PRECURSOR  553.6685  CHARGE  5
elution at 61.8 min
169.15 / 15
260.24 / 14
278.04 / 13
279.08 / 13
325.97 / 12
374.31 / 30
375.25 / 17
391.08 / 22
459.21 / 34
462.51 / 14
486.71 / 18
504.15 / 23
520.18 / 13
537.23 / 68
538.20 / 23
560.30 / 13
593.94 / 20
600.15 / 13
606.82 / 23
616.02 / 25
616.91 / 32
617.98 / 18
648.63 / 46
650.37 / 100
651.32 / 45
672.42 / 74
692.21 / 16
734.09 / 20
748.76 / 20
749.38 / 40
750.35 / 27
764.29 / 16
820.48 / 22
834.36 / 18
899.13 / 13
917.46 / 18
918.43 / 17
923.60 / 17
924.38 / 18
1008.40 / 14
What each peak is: 260.24 is y2+ +LK, 374.31 is y3+ +N, 537.23 is y4+ +Y, 650.37 is y5+ +L, 325.97 is y5++, 749.38 is y6+ +V, 834.36 is y14++, 279.08 is b2+ +YD, 520.18 is b4+ +KI, 764.29 is b6+ +ED, 1008.40 is b17++, 538.20 is y4+ 13C, 651.32 is y5+ 13C
Match: YDKIEDMAMM[Oxidation]THLHEPGVLYNLK - low; else YDKIEDMAM[Oxidation]MTHLHEPGVLYNLK - very low; else YDKIEDM[Oxidation]AMMTHLHEPGVLYNLK - very low
Protein: Myosin-8 (MYH8, P13535)
Protein positions: 87-109
Species: Homo sapiens
Observed mass: 2763.306 Da

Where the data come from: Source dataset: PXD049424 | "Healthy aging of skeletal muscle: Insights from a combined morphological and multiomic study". Source organism: Homo sapiens. Label-free proteomic profiling of healthy human skeletal muscle biopsies from two groups, to describe molecular differences in muscle under physiological conditions. The proteomes of the two groups were compared as part of a combined morphological, transcriptomic and proteomic study. Recorded for this sample: material: skeletal muscle biopsy; clinical group: healthy (no neuromuscular disorder); extract: whole tissue protein lysate, tryptic digest. Enzymatic digestion was performed using trypsin. Instrument: Orbitrap Fusion Lumos, HCD. MS2 resolution: low (0.5 m/z tolerance).